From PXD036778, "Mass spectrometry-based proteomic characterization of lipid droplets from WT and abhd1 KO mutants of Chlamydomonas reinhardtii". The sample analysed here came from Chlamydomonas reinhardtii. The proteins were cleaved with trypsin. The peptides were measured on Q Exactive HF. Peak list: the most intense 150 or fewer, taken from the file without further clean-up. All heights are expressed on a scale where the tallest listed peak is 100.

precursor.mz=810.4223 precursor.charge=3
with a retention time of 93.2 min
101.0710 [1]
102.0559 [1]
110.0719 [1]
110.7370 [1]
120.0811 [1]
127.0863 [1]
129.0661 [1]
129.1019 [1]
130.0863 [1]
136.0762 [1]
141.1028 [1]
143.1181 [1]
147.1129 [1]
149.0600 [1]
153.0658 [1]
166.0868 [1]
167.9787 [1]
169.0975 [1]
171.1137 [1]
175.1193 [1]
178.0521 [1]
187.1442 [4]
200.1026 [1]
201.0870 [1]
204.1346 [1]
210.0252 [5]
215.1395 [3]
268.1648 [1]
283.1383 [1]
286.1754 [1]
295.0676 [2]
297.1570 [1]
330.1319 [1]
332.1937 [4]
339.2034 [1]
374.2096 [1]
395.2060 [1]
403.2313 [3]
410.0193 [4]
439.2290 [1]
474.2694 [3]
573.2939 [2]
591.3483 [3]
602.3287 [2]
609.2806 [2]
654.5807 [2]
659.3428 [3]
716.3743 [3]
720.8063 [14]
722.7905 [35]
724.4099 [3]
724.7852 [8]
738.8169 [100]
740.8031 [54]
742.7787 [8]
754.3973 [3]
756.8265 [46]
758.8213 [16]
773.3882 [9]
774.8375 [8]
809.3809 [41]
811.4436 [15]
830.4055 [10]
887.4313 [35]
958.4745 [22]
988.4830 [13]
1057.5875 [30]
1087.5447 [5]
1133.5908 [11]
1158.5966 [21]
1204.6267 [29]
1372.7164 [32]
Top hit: TLASFASLRADAPAVAGGGGGGAAAGAGK, probability 0.99
Matched intensity: 29%
Bond coverage: 17 of 28
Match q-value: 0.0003
Source protein: 3-beta hydroxysteroid dehydrogenase/isomerase domain-containing protein (CHLRE_12g518650v5, A8J664)
Residues the ladder does not order: T1-L2, S4-D11, P13-A14, G22-A23, G26-A27
Annotated peaks: y13 887.4313, b14 1372.7164, b12 1204.6267, y14 958.4745, b11 1133.5908, y12 830.4055, y11 773.3882, y4 332.1937, a2 187.1442, y9 659.3428, y6 474.2694, y10 716.3743, b2 215.1395, y5 403.2313, y8 602.3287, b6-H2O 573.2939, y1-H2O 129.1019, y2 204.1346, b3-H2O 268.1648, y1 147.1129, int APAV 339.2034, b3 286.1754, imm F 120.0811, int GAA 200.1026, y1-NH3 130.0863